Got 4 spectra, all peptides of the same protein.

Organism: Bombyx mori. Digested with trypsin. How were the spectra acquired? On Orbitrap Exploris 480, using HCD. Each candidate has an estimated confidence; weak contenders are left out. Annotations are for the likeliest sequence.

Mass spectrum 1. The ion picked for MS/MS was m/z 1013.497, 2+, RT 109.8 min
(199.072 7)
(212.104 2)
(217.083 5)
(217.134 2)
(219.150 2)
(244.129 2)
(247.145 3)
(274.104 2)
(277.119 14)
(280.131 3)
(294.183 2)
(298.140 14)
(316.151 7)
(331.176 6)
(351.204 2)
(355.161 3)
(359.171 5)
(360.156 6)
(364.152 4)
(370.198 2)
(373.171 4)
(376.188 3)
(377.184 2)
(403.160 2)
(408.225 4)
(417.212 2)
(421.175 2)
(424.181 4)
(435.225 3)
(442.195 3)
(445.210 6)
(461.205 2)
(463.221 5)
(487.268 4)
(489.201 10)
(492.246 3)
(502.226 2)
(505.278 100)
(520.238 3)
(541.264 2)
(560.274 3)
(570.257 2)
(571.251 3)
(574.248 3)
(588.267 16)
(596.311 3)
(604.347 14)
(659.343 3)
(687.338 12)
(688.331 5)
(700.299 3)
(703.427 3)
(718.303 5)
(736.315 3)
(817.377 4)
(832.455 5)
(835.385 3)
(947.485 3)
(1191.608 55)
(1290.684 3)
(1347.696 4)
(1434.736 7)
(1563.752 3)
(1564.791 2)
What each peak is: {"294.183": "y(2)+", "351.204": "y(3)+", "408.225": "y(4)+", "505.278": "y(5)+", "604.347": "y(6)+", "832.455": "y(8)+", "947.485": "y(9)+", "1191.608": "y(11)+", "596.311": "y(11)++", "1290.684": "y(12)+", "1347.696": "y(13)+", "1434.736": "y(14)+", "217.083": "b(2)+", "316.151": "b(3)+", "463.221": "b(4)+", "736.315": "b(7)+", "835.385": "b(8)+", "199.072": "b(2)-H2O+", "298.140": "b(3)-H2O+", "445.210": "b(4)-H2O+", "574.248": "b(5)-H2O+", "718.303": "b(7)-H2O+", "817.377": "b(8)-H2O+", "435.225": "a(4)+", "212.104": "PGG internal", "219.150": "VF-CO internal", "244.129": "SGV internal", "247.145": "VF internal", "274.104": "ESG internal", "277.119": "FE internal", "359.171": "PGGF internal", "360.156": "PFD internal", "364.152": "FES internal", "373.171": "ESGV internal", "376.188": "VFE internal", "421.175": "FESG internal", "489.201": "PFDE internal", "588.267": "PFDEV internal", "687.338": "PFDEVV internal"}
Matches:
1. ESVFESGVPFDEVVPGGFK (prob. 99%)

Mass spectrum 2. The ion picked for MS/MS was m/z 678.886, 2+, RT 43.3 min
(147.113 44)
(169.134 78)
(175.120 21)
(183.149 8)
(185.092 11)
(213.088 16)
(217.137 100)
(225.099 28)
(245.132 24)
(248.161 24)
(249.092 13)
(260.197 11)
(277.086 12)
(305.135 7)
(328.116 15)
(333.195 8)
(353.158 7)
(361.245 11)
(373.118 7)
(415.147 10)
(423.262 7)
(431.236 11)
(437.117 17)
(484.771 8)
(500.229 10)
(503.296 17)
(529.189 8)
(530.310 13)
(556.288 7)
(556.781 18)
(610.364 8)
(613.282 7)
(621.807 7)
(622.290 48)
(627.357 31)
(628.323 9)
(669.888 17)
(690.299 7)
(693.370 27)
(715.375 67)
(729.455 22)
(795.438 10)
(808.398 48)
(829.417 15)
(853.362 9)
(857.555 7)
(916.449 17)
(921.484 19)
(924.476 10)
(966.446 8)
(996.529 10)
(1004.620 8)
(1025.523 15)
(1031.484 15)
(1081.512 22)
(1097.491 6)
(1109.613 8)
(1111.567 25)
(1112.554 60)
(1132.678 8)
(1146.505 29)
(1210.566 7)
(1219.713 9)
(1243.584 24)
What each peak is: {"147.113": "y(1)+", "248.161": "y(2)+", "361.245": "y(3)+", "729.455": "y(7)+", "857.555": "y(8)+", "1004.620": "y(9)+", "1132.678": "y(10)+", "1219.713": "y(11)+", "610.364": "y(11)++", "225.099": "b(2)+", "353.158": "b(3)+", "500.229": "b(4)+", "628.323": "b(5)+", "996.529": "b(9)+", "1109.613": "b(10)+", "669.888": "prec-H2O++"}
Matches:
1. HSQFKPTAVLTK (prob. 99%)
Looks chimeric with: LPDDSNPDAVASR, charge 2, m/z 678.82; its peaks: y(1)+ 175.120, y(5)+ 503.296, y(7)+ 715.375, y(8)+ 829.417, y(9)+ 916.449, y(10)+ 1031.484, y(11)+ 1146.505

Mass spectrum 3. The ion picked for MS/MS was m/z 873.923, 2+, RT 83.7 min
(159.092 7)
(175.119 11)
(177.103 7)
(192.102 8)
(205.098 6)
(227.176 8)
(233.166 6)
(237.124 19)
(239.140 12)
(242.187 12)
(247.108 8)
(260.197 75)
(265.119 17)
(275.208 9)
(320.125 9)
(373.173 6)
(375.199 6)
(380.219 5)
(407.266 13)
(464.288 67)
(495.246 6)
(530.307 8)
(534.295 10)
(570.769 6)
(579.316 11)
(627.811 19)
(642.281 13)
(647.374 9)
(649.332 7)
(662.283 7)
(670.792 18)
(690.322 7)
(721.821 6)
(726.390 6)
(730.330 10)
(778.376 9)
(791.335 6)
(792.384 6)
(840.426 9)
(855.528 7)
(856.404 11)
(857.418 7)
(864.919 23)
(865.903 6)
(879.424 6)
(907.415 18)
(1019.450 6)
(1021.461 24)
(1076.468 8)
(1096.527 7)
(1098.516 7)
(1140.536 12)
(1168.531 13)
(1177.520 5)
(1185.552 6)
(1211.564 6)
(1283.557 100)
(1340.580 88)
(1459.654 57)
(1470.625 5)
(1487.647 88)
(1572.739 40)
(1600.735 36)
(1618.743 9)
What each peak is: {"260.197": "y(2)+", "407.266": "y(3)+", "464.288": "y(4)+", "579.316": "y(5)+", "726.390": "y(6)+", "840.426": "y(7)+", "1098.516": "y(9)+", "627.811": "y(10)++", "792.384": "y(13)++", "265.119": "b(2)+", "649.332": "b(5)+", "778.376": "b(6)+", "907.415": "b(7)+", "1021.461": "b(8)+", "1168.531": "b(9)+", "1283.557": "b(10)+", "642.281": "b(10)++", "1340.580": "b(11)+", "670.792": "b(11)++", "1487.647": "b(12)+", "1600.735": "b(13)+", "242.187": "y(2)-H2O+", "247.108": "b(2)-H2O+", "662.283": "b(11)-NH3++", "1470.625": "b(12)-NH3+", "237.124": "a(2)+", "879.424": "a(7)+", "1140.536": "a(9)+", "1459.654": "a(12)+", "1572.739": "a(13)+", "864.919": "prec-H2O++", "177.103": "GF-CO internal", "205.098": "GF internal", "320.125": "FDG internal"}
Matches:
1. YTLDREENFDGFLK (prob. 99%)

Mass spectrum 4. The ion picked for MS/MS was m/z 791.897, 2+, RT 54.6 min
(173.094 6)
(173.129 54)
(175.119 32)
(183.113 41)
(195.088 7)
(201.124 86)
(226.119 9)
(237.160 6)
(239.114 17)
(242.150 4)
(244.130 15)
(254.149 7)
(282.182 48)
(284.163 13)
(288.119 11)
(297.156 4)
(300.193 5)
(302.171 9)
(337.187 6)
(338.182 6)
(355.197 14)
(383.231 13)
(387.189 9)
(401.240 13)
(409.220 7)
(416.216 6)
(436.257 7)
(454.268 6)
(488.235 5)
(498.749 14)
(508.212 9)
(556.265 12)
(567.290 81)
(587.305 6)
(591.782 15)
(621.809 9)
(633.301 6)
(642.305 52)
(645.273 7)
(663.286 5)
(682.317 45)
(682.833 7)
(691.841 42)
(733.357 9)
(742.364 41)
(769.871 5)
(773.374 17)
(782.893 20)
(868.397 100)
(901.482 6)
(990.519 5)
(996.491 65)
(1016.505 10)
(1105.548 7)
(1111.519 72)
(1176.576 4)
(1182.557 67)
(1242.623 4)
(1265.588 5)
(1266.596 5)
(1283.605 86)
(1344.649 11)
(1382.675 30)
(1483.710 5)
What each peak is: {"175.119": "y(1)+", "338.182": "y(2)+", "409.220": "y(3)+", "567.290": "y(5)+", "682.317": "y(6)+", "868.397": "y(7)+", "996.491": "y(8)+", "498.749": "y(8)++", "1111.519": "y(9)+", "556.265": "y(9)++", "1182.557": "y(10)+", "591.782": "y(10)++", "1283.605": "y(11)+", "642.305": "y(11)++", "1382.675": "y(12)+", "691.841": "y(12)++", "1483.710": "y(13)+", "742.364": "y(13)++", "201.124": "b(2)+", "300.193": "b(3)+", "401.240": "b(4)+", "587.305": "b(6)+", "901.482": "b(8)+", "1016.505": "b(9)+", "1265.588": "y(11)-H2O+", "633.301": "y(11)-H2O++", "682.833": "y(12)-H2O++", "733.357": "y(13)-H2O++", "183.113": "b(2)-H2O+", "282.182": "b(3)-H2O+", "383.231": "b(4)-H2O+", "454.268": "b(5)-H2O+", "173.129": "a(2)+", "782.893": "prec-H2O++", "173.094": "TA internal", "244.130": "DK internal", "284.163": "TVT-H2O internal", "288.119": "TAD internal", "302.171": "TVT internal", "387.189": "VTAD internal", "416.216": "TADK internal", "1266.596": "y(11)-H2O+ iso1"}
Matches:
1. VTVTADKWDGTAYR (prob. 99%)

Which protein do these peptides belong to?
Cytosolic fatty-acid binding proteins domain-containing protein (101743740, A0A8R2AM63).

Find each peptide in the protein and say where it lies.
YTLDREENFDGFLK (8-21), HSQFKPTAVLTK (33-44), ESVFESGVPFDEVVPGGFK (61-79), VTVTADKWDGTAYR (115-128).

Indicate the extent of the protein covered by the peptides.
59 of 132 residues covered (45%).